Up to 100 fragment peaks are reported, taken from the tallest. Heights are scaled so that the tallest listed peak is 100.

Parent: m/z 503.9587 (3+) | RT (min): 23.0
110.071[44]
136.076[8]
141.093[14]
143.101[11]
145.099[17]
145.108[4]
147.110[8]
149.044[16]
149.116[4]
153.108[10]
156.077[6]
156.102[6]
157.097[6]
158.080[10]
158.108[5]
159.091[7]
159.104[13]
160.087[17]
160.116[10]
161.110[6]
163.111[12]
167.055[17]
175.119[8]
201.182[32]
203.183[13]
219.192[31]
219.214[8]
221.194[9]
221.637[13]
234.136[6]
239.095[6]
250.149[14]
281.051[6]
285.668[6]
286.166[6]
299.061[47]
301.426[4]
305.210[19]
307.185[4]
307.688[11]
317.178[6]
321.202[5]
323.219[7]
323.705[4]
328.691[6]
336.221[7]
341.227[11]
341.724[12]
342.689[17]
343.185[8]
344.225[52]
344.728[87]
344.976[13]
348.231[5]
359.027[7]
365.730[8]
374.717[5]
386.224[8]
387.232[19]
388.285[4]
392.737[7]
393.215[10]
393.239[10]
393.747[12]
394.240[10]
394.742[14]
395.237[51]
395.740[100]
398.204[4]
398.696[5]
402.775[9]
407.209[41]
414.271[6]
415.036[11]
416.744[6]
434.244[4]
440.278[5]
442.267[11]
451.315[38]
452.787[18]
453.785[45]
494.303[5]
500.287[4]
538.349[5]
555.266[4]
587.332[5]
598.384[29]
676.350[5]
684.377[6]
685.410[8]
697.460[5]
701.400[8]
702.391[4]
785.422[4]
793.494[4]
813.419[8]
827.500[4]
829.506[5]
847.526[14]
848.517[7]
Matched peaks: 451.315 [y1 +K(itraq8)] | 598.384 [y2 +F] | 697.460 [y3 +V] | 442.267 [b1 +(itraq8)-H] | 221.637 [b1 2+] | 250.149 [b2 2+ +G] | 285.668 [b3 2+ +A] | 684.377 [b4 +N] | 342.689 [b4 2+] | 813.419 [b5 +E] | 407.209 [b5 2+] | 398.204 [b5-H2O 2+] | 398.696 [b5-NH3 2+] | 414.271 [a1] | 785.422 [a5] | 110.071 [imm(H)] | 305.210 [intact tag]
Proposed peptide: (itraq8)-HGANEVFK(itraq8) (prob. 0.99)
Mods: an iTRAQ 8-plex tag on the N-terminus and an iTRAQ 8-plex tag on K8
Error: -1.2 ppm
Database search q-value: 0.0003
Taxon: Penaeus vannamei
Measured neutral mass: 1508.854 Da

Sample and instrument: Species of origin: Penaeus vannamei. Recorded for this sample: material: hepatopancreas; treatment: white spot syndrome virus infection; time: 12 h post infection. The enzyme used for digestion was trypsin. Instrument for these spectra: Q Exactive HF.